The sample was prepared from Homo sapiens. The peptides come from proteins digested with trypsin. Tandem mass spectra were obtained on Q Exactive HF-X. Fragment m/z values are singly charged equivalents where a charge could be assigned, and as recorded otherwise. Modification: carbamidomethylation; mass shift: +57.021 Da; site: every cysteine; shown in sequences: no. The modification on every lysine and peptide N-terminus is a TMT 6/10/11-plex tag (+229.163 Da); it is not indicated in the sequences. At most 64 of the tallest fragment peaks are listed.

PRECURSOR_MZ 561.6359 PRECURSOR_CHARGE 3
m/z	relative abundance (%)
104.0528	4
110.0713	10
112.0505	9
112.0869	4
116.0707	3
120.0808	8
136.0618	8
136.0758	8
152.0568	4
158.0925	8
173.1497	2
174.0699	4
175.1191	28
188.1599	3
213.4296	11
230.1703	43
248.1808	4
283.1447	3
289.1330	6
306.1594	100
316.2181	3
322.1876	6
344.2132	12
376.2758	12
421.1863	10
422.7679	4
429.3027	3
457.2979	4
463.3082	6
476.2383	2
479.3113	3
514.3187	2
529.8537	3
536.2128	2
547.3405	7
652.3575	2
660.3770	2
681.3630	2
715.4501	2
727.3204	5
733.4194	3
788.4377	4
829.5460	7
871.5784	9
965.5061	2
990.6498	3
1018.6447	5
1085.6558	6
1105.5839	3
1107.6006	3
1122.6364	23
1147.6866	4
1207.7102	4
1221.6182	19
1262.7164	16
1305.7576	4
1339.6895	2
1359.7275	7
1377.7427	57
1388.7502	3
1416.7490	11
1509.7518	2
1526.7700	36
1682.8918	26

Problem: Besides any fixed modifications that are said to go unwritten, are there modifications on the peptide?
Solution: No reportable modification.

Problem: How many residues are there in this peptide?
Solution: Its length is 10 residues.

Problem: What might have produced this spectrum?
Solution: NLGKFEDDMR (confident, 99%)

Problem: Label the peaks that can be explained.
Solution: M immonium 104.05, R-NH3 immonium 112.09, F immonium 120.08, y1-NH3 158.09, y1 175.12, intact tag 230.17, y2-NH3 289.13, y2 306.16, a1 316.22, b1 344.21, y3 421.19, a2 429.30, b2 457.30, b3 514.32, y4 536.21, b4 871.58, a5 990.65, b5 1018.64, b6 1147.69, b7 1262.72, y9 1339.69, b8-H2O 1359.73, b8 1377.74, precursor 1682.89

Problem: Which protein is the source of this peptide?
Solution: Trafficking protein particle complex subunit 10 (TRAPPC10, P48553), residues 197 to 206.

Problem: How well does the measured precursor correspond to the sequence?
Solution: Error in ppm: -0.3 (calculated m/z 561.6361).

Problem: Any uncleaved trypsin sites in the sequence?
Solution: The count is 1, after K4.